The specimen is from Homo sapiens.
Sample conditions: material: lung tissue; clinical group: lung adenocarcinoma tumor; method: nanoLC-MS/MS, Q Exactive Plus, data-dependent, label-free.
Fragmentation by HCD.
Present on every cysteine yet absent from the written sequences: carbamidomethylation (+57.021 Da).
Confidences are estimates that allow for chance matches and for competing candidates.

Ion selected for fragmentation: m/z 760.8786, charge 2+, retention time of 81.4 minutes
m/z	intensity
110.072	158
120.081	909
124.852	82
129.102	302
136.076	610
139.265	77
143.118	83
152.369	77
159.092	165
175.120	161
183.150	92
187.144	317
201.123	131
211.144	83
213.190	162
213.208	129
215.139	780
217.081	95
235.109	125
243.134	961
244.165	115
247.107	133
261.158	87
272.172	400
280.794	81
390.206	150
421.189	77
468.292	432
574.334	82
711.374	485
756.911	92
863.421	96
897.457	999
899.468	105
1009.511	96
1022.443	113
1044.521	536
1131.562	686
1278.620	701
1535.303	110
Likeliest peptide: LEFSFWNEPVPR (0.99)
Formula: C73H101N17O19
Monoisotopic mass: 1519.7460 Da
Share of listed intensity explained: 68%
Bonds covered: 8 of 11
Protein match: Protein NipSnap homolog 2 (NIPSNAP2, O75323)
Observed mass: 1519.743 Da
Order not fixed by the main ion series: L1-E2, N7-E8, P9-V10
Annotated peaks: 120.081 (Imm-F), 159.092 (Imm-W), 175.120 (y1), 215.139 (a2), 235.109 (internal FS), 243.134 (b2), 272.172 (y2), 390.206 (b3), 421.189 (internal SFW), 468.292 (y4), 711.374 (y6), 897.457 (y7), 1044.521 (y8), 1131.562 (y9), 1278.620 (y10)